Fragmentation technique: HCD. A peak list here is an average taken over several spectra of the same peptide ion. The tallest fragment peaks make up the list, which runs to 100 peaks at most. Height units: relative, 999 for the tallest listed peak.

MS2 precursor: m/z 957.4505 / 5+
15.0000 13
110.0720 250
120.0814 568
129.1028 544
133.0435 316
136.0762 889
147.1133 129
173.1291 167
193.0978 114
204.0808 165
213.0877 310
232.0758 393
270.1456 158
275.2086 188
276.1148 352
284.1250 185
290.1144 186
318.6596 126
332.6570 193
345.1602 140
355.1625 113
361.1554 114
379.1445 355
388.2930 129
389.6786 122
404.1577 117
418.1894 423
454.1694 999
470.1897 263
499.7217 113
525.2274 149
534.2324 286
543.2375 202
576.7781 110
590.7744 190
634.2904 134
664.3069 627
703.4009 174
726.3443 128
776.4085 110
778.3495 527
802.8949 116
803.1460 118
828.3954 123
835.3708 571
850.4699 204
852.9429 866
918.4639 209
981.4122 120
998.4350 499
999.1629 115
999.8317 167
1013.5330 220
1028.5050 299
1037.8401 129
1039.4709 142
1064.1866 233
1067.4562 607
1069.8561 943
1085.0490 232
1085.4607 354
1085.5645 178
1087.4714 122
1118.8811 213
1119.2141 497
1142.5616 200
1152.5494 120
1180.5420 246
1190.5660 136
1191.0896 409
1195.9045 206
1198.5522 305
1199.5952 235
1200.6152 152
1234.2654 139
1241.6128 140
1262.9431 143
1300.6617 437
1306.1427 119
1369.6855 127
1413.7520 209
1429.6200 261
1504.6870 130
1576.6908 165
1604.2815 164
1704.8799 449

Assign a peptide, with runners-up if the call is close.
HSDNPLNGYSIC(cam)AFPDAADKQTPDIGYMPGHLTWYFGEELKK
Confidence: 99%

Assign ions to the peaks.
m/z 454.1694: b4
m/z 1069.8561: y28^3
m/z 136.0762: immonium Y
m/z 852.9429: y14^2
m/z 664.3069: b6
m/z 1067.4562: b10-H2O
m/z 835.3708: b8
m/z 120.0814: immonium F
m/z 129.1028: y1-H2O
m/z 778.3495: b7
m/z 998.4350: b9
m/z 1119.2141: y29^3 iso1
m/z 1704.8799: y14
m/z 1300.6617: y10
m/z 418.1894: b8^2
m/z 1191.0896: y20^2
m/z 232.0758: internal-C(cam)A
m/z 379.1445: internal-C(cam)AF
m/z 1085.4607: b10
m/z 276.1148: b5^2
m/z 133.0435: immonium C(cam)
m/z 213.0877: internal-PD
m/z 1198.5522: b11
m/z 1028.5050: y17^2
m/z 534.2324: b10-H2O^2
m/z 470.1897: internal-PDAAD
m/z 1429.6200: b13
m/z 110.0720: immonium H
m/z 1180.5420: b11-H2O
m/z 1085.0490: y18^2
m/z 1013.5330: y8
m/z 1118.8811: y29^3
m/z 1413.7520: y11
m/z 918.4639: y15^2
m/z 1195.9045: y31^3
m/z 850.4699: y7
m/z 543.2375: b10^2
m/z 1142.5616: y19^2
m/z 332.6570: b6^2
m/z 590.7744: b11-H2O^2
m/z 275.2086: y2
m/z 284.1250: internal-PDA
m/z 1085.5645: y18^2 iso1
m/z 703.4009: y6
m/z 1576.6908: b14
m/z 204.0808: internal-C(cam)A-CO
m/z 1604.2815: y28^2
m/z 345.1602: internal-IC(cam)A
m/z 1241.6128: y21^2
m/z 147.1133: y1
m/z 388.2930: y3
m/z 1369.6855: y23^2
m/z 389.6786: b7^2
m/z 981.4122: b9-NH3
m/z 999.1629: y26^3
m/z 361.1554: internal-SIC(cam)
m/z 499.7217: b9^2
m/z 355.1625: internal-PDAA

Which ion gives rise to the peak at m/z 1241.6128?
The peak at m/z 1241.6128 is y21^2: the last 21 residues (TPDIGYMPGHLTWYFGEELKK), charge 2+.